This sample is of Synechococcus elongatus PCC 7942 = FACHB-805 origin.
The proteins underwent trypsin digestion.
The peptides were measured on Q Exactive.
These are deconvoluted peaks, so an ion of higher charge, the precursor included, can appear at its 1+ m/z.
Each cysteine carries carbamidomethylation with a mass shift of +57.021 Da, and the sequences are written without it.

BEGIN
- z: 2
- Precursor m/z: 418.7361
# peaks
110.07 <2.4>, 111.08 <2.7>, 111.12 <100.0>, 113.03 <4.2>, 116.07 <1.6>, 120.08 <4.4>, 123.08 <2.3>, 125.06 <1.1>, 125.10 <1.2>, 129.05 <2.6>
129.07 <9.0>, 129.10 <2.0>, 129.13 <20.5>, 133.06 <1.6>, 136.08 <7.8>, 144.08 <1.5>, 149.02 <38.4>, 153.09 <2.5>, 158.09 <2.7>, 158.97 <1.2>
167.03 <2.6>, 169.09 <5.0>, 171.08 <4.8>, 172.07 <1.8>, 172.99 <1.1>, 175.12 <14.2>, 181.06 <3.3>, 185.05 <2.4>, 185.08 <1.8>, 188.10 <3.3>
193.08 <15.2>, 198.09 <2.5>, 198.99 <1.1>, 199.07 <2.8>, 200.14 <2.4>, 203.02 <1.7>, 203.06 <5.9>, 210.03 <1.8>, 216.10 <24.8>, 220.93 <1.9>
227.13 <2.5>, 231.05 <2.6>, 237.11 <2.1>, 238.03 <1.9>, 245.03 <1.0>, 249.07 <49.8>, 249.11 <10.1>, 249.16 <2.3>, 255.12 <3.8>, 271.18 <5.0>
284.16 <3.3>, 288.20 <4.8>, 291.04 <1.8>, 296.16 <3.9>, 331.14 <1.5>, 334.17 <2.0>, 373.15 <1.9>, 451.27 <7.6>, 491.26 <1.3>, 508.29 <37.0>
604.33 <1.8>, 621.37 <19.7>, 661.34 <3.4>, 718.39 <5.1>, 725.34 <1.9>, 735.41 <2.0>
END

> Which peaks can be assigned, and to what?
136.08: imm Y
158.09: y1-17
175.12: y1
188.10: a2
198.09: b2-18
199.07: b2-17
216.10: b2
271.18: y2-17
288.20: y2
334.17: int. IGY
451.27: y3
491.26: y4-17
508.29: y4
621.37: y5
718.39: y6-17
735.41: y6

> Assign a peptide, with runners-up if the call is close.
TNIGYIR (99%)

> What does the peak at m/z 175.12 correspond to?
m/z 175.12: y1, the last residue (R), charge 1+.

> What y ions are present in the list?
y1, y2, y3, y4, y5 and y6.